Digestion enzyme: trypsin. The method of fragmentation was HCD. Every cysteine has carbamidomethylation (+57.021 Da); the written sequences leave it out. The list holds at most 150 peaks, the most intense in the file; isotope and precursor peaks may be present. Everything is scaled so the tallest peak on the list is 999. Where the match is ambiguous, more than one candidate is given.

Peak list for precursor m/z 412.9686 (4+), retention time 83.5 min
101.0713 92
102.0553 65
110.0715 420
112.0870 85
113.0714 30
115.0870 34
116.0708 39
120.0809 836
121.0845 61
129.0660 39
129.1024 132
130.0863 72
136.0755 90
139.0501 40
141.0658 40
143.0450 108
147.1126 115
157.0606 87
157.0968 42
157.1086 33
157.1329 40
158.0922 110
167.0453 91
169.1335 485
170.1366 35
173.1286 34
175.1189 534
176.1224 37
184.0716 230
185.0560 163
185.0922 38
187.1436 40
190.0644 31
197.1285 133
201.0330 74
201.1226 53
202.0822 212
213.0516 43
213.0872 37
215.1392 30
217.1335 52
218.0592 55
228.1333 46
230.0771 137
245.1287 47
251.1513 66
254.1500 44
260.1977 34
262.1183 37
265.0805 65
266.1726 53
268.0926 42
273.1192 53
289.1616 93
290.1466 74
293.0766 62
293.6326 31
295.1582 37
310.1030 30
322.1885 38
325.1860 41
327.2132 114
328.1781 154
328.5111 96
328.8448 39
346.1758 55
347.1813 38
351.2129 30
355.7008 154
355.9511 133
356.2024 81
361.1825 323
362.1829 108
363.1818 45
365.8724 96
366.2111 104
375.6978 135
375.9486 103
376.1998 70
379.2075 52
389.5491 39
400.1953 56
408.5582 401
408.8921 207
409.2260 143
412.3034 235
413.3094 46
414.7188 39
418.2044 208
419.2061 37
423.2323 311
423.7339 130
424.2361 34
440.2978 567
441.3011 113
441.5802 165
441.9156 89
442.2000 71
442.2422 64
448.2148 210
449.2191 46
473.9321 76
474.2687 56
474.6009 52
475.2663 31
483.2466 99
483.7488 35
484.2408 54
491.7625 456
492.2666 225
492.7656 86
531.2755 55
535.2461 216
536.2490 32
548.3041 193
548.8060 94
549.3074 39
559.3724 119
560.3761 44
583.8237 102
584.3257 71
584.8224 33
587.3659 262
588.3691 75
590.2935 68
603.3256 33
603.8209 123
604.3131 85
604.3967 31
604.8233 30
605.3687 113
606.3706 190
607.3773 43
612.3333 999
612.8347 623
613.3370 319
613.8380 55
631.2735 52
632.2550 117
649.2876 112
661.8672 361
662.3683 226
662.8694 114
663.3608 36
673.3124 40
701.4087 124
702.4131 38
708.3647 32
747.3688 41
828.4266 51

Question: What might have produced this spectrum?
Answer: NDPVGAIHNAESLRR
Match confidence: very high
Alternative assignments: none

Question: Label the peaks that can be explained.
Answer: [(612.3333, "y(11)^2"), (612.8347, "y(11)^2 M+1"), (175.1189, "y(1)"), (491.7625, "y(8)^2"), (110.0715, "imm(H)"), (408.5582, "y(11)^3"), (661.8672, "y(12)^2"), (613.3370, "y(11)^2 M+2"), (423.2323, "y(7)^2"), (662.3683, "y(12)^2 M+1"), (492.2666, "y(8)^2 M+1"), (202.0822, "a(2)"), (408.8921, "y(11)^3 M+1"), (548.3041, "y(9)^2"), (441.5802, "y(12)^3"), (355.7008, "y(13)^4"), (328.1781, "y(8)^3"), (409.2260, "y(11)^3 M+2"), (230.0771, "b(2)"), (355.9511, "y(13)^4 M+1"), (423.7339, "y(7)^2 M+1"), (603.8209, "y(11)-NH3^2"), (662.8694, "y(12)^2 M+2"), (158.0922, "y(1)-NH3"), (366.2111, "y(6)^2"), (583.8237, "y(10)^2"), (483.2466, "y(8)-NH3^2"), (365.8724, "y(9)^3"), (328.5111, "y(8)^3 M+1"), (548.8060, "y(9)^2 M+1"), (441.9156, "y(12)^3 M+1"), (492.7656, "y(8)^2 M+2"), (112.0870, "imm(R-NH3)"), (356.2024, "y(13)^4 M+2"), (473.9321, "y(13)^3"), (584.3257, "y(10)^2 M+1"), (102.0553, "imm(E)"), (474.2687, "y(13)^3 M+1"), (613.8380, "y(11)^2 M+3"), (266.1726, "y(4)^2"), (474.6009, "y(13)^3 M+2"), (379.2075, "int GAIH"), (828.4266, "y(7)-NH3"), (228.1333, "int VGA"), (254.1500, "int PVG"), (213.0516, "b(2)-NH3"), (325.1860, "int PVGA"), (414.7188, "y(7)-NH3^2"), (389.5491, "y(10)^3"), (328.8448, "y(8)^3 M+2"), (549.3074, "y(9)^2 M+2"), (322.1885, "int AIH"), (176.1224, "y(1) M+1"), (483.7488, "y(8)-NH3^2 M+1"), (424.2361, "y(7)^2 M+2"), (584.8224, "y(10)^2 M+2"), (157.1086, "y(1)-H2O"), (603.3256, "y(11)-H2O^2"), (310.1030, "b(3)-NH3")]